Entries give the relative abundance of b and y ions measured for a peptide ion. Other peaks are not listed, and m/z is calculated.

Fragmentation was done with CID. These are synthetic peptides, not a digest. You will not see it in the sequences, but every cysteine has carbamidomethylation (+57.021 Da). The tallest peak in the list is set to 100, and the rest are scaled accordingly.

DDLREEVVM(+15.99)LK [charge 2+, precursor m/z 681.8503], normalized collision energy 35
231.061 1 b2
260.197 1 y2
303.188 1 y5(2+)
315.148 1 b5(2+)
344.145 1 b3
407.232 2 y3
429.204 1 b7(2+)
432.231 1 y7(2+)
478.738 1 b8(2+)
500.246 1 b4
506.301 2 y4
510.281 1 y8(2+)
552.255 2 b9(2+)
566.823 100 y9(2+)
605.369 2 y5
608.798 1 b10(2+)
624.337 14 y10(2+)
629.289 1 b5
734.412 1 y6
758.332 3 b6
857.400 3 b7
863.454 1 y7
956.468 5 b8
1019.555 1 y8
1103.504 4 b9
1216.588 3 b10
1247.666 1 y10

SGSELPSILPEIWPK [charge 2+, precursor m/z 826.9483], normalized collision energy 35
232.093 1 b3
244.166 1 y2
361.135 2 b4
430.245 5 y3
441.758 1 y7(2+)
474.219 16 b5
498.300 1 y8(2+)
543.329 1 y4
571.272 1 b6
590.342 3 y10(2+)
646.884 4 y11(2+)
658.304 1 b7
672.372 1 y5
711.406 1 y12(2+)
769.424 25 y6
771.388 14 b8
783.432 1 y14(2+)
882.508 27 y7
884.472 13 b9
981.525 1 b10
995.592 2 y8
1082.625 3 y9
1110.568 1 b11
1179.677 100 y10
1223.652 6 b12
1292.761 2 y11
1409.731 5 b13
1421.804 1 y12
1506.784 1 b14

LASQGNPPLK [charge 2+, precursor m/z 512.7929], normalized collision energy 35
147.113 1 y1
185.128 16 b2
260.197 1 y2
272.160 7 b3
313.187 2 y6(2+)
357.250 6 y3
377.216 2 y7(2+)
400.219 9 b4
420.732 100 y8(2+)
454.302 70 y4
456.251 11 y9(2+)
457.241 3 b5
568.345 10 y5
571.283 23 b6
625.367 58 y6
668.336 5 b7
753.425 18 y7
765.389 1 b8
840.457 67 y8
878.473 9 b9
911.495 5 y9

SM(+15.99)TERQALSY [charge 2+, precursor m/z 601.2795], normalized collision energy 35
182.081 7 y1
235.075 2 b2
269.113 54 y2
311.137 1 b5(2+)
336.122 1 b3
375.166 1 b6(2+)
382.197 6 y3
410.685 5 b7(2+)
453.234 9 y4
465.165 1 b4
467.227 17 b8(2+)
484.246 2 y8(2+)
510.743 75 b9(2+)
581.293 2 y5
621.266 4 b5
737.394 3 y6
749.325 6 b6
820.362 19 b7
866.437 1 y7
933.446 100 b8
967.484 8 y8
1020.478 8 b9

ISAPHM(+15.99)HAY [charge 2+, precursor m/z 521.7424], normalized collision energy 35
182.081 12 y1
201.123 9 b2
253.118 14 y2
269.110 1 y4(2+)
272.160 2 b3
327.157 1 b6(2+)
337.639 34 y5(2+)
369.213 1 b4
386.166 57 y6(2+)
390.177 13 y3
395.687 15 b7(2+)
421.684 75 y7(2+)
431.205 100 b8(2+)
465.200 56 y8(2+)
506.272 8 b5
537.213 10 y4
653.308 4 b6
674.271 8 y5
771.324 64 y6
790.366 16 b7
842.361 21 y7
861.404 4 b8
929.393 9 y8

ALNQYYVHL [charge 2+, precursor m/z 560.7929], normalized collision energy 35
185.128 8 b2
266.150 1 y4(2+)
269.161 14 y2
299.171 7 b3
347.682 1 y5(2+)
368.229 11 y3
411.711 2 y6(2+)
427.230 11 b4
468.732 100 y7(2+)
495.246 19 b8(2+)
525.274 10 y8(2+)
531.293 51 y4
590.293 20 b5
694.356 58 y5
753.357 5 b6
822.414 20 y6
852.425 6 b7
936.457 45 y7
989.484 1 b8
1049.542 1 y8

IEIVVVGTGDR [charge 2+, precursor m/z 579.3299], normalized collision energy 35
175.119 1 y1
243.134 29 b2
253.122 1 y5(2+)
290.146 4 y2
302.656 1 y6(2+)
347.167 18 y3
352.190 1 y7(2+)
356.218 21 b3
401.725 1 y8(2+)
448.215 25 y4
455.286 28 b4
458.267 8 y9(2+)
505.237 100 y5
522.788 2 y10(2+)
554.355 44 b5
604.305 58 y6
653.423 62 b6
703.373 55 y7
710.445 17 b7
802.442 36 y8
811.492 11 b8
868.514 3 b9
915.526 43 y9
983.541 2 b10
1044.568 1 y10